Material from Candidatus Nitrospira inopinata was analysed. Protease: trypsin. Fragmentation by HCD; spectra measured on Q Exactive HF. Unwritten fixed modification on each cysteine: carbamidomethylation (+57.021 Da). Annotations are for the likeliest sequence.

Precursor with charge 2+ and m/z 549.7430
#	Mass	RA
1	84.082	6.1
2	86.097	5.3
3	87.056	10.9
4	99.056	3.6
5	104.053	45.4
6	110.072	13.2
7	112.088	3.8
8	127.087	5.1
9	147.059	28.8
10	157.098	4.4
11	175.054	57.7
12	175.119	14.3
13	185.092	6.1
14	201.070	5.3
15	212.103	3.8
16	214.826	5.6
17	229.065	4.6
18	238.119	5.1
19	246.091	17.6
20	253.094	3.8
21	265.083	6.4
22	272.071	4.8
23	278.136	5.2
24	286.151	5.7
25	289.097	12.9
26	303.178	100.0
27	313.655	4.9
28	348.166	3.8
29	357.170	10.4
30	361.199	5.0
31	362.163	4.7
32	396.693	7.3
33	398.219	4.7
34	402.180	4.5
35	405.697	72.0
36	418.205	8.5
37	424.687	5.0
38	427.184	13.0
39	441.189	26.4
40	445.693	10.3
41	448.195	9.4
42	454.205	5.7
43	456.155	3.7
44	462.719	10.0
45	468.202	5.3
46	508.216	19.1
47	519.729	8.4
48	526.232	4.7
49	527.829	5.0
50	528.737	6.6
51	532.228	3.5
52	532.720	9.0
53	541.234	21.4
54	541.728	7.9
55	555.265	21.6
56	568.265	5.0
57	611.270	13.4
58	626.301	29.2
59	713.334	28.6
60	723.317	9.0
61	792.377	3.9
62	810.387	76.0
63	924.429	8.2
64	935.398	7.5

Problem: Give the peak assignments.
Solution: 87.056 is imm. N | 104.053 is imm. M | 110.072 is imm. H | 112.088 is imm. R-NH3 | 147.059 is a1 | 157.098 is internal PS-CO | 175.054 is b1 | 175.119 is y1 | 185.092 is internal PS | 212.103 is internal NP | 253.094 is internal HD | 272.071 is b2-NH3 | 278.136 is y4++ | 286.151 is y2-NH3 | 289.097 is b2 | 303.178 is y2 | 313.655 is y5++ | 348.166 is y6-H2O++ | 357.170 is y6++ | 396.693 is y7-H2O++ | 405.697 is y7++ | 418.205 is y3 | 454.205 is y8-NH3++ | 456.155 is b4-NH3 | 462.719 is y8++ | 508.216 is internal PSAHD | 541.234 is p-NH3++ | 555.265 is y4 | 626.301 is y5 | 713.334 is y6 | 792.377 is y7-H2O | 810.387 is y7 | 924.429 is y8

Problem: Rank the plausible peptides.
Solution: (+43.01)-MNPSAHDQR (0.85)

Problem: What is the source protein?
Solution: Peptidase M24 (NITINOP_1087, A0A0S4KSD3), residues 1 to 9.